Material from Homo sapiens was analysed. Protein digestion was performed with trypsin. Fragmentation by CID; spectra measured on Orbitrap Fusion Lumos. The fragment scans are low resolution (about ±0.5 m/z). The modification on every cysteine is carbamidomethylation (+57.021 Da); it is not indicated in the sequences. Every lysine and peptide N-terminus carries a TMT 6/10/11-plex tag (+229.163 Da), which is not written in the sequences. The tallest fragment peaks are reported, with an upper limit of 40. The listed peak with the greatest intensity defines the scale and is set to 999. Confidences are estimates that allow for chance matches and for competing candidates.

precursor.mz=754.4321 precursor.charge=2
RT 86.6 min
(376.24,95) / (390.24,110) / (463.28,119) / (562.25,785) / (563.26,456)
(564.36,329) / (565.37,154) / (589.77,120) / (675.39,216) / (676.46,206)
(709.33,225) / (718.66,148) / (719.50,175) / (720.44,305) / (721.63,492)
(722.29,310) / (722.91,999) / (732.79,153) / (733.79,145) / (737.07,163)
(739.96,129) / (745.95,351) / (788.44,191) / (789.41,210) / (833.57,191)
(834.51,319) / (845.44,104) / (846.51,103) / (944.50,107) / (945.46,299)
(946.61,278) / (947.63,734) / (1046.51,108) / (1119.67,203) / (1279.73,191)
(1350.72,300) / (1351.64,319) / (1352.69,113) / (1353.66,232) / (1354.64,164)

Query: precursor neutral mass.
Multiplying (m/z − 1.00728) by 2 gives a neutral mass of 1506.850 Da.

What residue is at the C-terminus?
K = lysine.

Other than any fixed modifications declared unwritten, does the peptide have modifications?
No, none to report.

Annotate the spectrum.
y1	376.24
y2	463.28
y5	720.44
y6	833.57
y7	946.61
b1	390.24
b3	562.25
b4	675.39
b5	788.44
b6	845.44
b7	944.50

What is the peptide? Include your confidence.
CGDILGVTSK (0.99)